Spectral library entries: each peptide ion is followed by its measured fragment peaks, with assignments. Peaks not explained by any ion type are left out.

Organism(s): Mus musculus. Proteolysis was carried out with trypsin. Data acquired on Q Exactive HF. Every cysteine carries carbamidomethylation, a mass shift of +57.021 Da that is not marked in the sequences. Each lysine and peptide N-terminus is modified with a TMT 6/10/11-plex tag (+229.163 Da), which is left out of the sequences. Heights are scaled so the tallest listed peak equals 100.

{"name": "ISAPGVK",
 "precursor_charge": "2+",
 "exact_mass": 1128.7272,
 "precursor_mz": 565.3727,
 "mz": [155.082, 230.171, 254.151, 315.259, 343.255, 376.276, 402.292, 412.276, 430.287, 473.330, 475.344, 483.312, 501.324, 532.367, 629.420, 655.398, 700.456, 726.476, 754.466, 769.478, 787.488],
 "intensity": [2, 100, 2, 20, 14, 28, 2, 4, 26, 13, 4, 4, 15, 4, 49, 6, 6, 3, 2, 1, 10],
 "ion": ["internal-PG", "whole tag", "internal-PGV", "a1", "b1", "y1", "a2", "b2-H2O", "b2", "a3", "y2", "b3-H2O", "b3", "y3", "y4", "b5", "y5", "a6", "b6", "y6-H2O", "y6"]}
Match confidence: 99%

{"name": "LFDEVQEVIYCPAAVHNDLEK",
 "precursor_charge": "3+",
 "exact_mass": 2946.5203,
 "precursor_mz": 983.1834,
 "mz": [101.072, 102.056, 110.072, 120.081, 133.043, 136.076, 141.102, 169.097, 201.124, 213.160, 228.135, 229.119, 230.113, 230.171, 237.135, 240.098, 240.135, 252.109, 258.109, 308.172, 315.260, 324.101, 329.128, 339.167, 339.202, 343.255, 357.177, 367.137, 376.276, 400.165, 476.263, 480.221, 487.308, 490.322, 492.770, 505.319, 605.351, 618.403, 706.397, 733.434, 734.391, 805.466, 815.452, 830.449, 833.462, 847.474, 933.528, 961.521, 967.505, 1062.571, 1083.603, 1090.564, 1154.638, 1161.639, 1172.609, 1189.632, 1225.683, 1302.717, 1305.711, 1322.730, 1465.767, 1482.756],
 "intensity": [15, 13, 54, 13, 11, 30, 7, 16, 5, 4, 7, 6, 5, 83, 9, 5, 24, 11, 30, 3, 11, 7, 15, 4, 6, 20, 10, 10, 47, 7, 3, 5, 5, 12, 14, 24, 49, 41, 9, 24, 100, 9, 5, 7, 76, 45, 7, 40, 4, 10, 9, 88, 8, 6, 3, 46, 5, 17, 3, 15, 5, 3],
 "ion": ["imm(Q)", "imm(E)", "imm(H)", "imm(F)", "imm(C(cam))", "imm(Y)", "internal-PA-CO", "internal-PA", "internal-EV-CO", "internal-VI", "internal-VQ", "internal-EV", "internal-QE-CO", "whole tag", "internal-VH", "internal-QE-H2O", "internal-PAA", "internal-HN", "internal-QE", "internal-AVH", "a1", "internal-YC", "internal-CPA", "internal-EVQ-H2O", "internal-PAAV", "b1", "internal-EVQ", "internal-HND", "y1", "internal-CPAA", "internal-PAAVH", "internal-HNDL", "y2-H2O", "b2", "y6^2+", "y2", "b3", "y3", "a4", "y4", "b4", "a5", "b5-H2O", "y5-NH3", "b5", "y5", "a6", "b6", "y6-NH3", "a7", "y7", "b7", "y8", "a8", "b8-NH3", "b8", "y9", "b9", "y10-NH3", "y10", "b10", "y11"]}
Match confidence: 99%

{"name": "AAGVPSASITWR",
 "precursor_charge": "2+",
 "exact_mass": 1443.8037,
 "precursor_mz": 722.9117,
 "mz": [112.087, 157.097, 158.093, 159.092, 167.082, 173.129, 175.119, 185.092, 201.123, 230.170, 238.119, 254.150, 256.129, 260.140, 273.213, 284.161, 288.134, 301.208, 302.170, 343.162, 344.173, 344.249, 361.198, 372.245, 401.270, 429.267, 445.220, 456.245, 462.247, 500.340, 528.335, 557.290, 694.412, 712.419, 733.399, 755.460, 783.456, 852.481, 870.490, 899.467, 900.466, 917.486, 983.576, 1016.549, 1073.575, 1144.612],
 "intensity": [5, 2, 8, 15, 5, 2, 32, 5, 1, 100, 9, 2, 7, 7, 18, 1, 7, 22, 1, 11, 9, 7, 6, 15, 4, 52, 5, 2, 2, 23, 44, 1, 2, 6, 2, 1, 4, 7, 9, 1, 4, 19, 1, 1, 4, 8],
 "ion": ["imm(R-NH3)", "internal-GV", "y1-NH3", "imm(W)", "internal-PS-H2O", "internal-SI-CO", "y1", "internal-PS", "internal-SI", "whole tag", "internal-PSA-H2O", "internal-GVP", "internal-PSA", "internal-TW-CO", "a1", "internal-VPS", "internal-TW", "b1", "internal-SIT", "internal-PSAS", "y2-NH3", "a2", "y2", "b2", "a3", "b3", "y3-NH3", "internal-PSASI", "y3", "a4", "b4", "internal-PSASIT", "b6-H2O", "b6", "y6", "a7", "b7", "b8-H2O", "b8", "y8-H2O", "y8-NH3", "y8", "b9", "y9", "y10", "y11"]}
Match confidence: 99%